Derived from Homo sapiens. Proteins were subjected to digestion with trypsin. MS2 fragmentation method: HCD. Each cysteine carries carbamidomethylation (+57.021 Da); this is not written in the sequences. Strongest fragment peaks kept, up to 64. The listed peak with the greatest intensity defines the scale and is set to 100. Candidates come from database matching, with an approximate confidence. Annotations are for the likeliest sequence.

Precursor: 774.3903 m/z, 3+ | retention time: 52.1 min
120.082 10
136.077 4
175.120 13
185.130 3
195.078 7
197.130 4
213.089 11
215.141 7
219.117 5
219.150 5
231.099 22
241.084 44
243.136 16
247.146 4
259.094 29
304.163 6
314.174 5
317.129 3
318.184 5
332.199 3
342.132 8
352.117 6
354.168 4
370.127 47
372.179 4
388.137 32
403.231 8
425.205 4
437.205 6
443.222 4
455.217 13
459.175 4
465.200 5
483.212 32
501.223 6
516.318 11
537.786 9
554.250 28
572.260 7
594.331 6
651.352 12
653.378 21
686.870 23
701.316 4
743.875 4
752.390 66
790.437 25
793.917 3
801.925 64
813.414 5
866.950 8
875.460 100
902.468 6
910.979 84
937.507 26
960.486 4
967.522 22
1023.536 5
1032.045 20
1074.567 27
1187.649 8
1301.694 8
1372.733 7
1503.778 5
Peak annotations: y1 at 175.120 | y2 at 304.163 | y3 at 403.231 | y4 at 516.318 | y5 at 653.378 | y6 at 790.437 | y7 at 937.507 | y8 at 1074.567 | y8++ at 537.786 | y9 at 1187.649 | y9++ at 594.331 | y10 at 1301.694 | y10++ at 651.352 | y11 at 1372.733 | y11++ at 686.870 | y12 at 1503.778 | y12++ at 752.390 | y13++ at 801.925 | y14++ at 875.460 | y15++ at 910.979 | y16++ at 967.522 | y17++ at 1032.045 | b2 at 259.094 | b3 at 388.137 | b4 at 501.223 | b5 at 572.260 | y5-H2O++ at 318.184 | y12-NH3++ at 743.875 | y14-NH3++ at 866.950 | y15-NH3++ at 902.468 | y17-NH3++ at 1023.536 | b2-H2O at 241.084 | b3-H2O at 370.127 | b4-H2O at 483.212 | b5-H2O at 554.250 | b6-H2O at 701.316 | a2 at 231.099 | internal LA at 185.130 | internal EL-CO at 215.141 | internal AF at 219.117 | internal FV-CO at 219.150 | internal EL at 243.136 | internal FV at 247.146 | internal ELA at 314.174 | internal MAN at 317.129 | internal LAF at 332.199 | internal EEL-H2O at 354.168 | internal EEL at 372.179 | imm F at 120.082
Possible peptides:
1. EEELAFVMANLHFHHLVER | 99%
Mods: none
Mass error: +2.9 ppm
Backbone bonds with an ion: 17 of 18
Source protein: F-box only protein 15 (FBXO15, Q8NCQ5)
Residues: 306-324
Precursor neutral mass: 2320.149 Da
Order taken from the database: none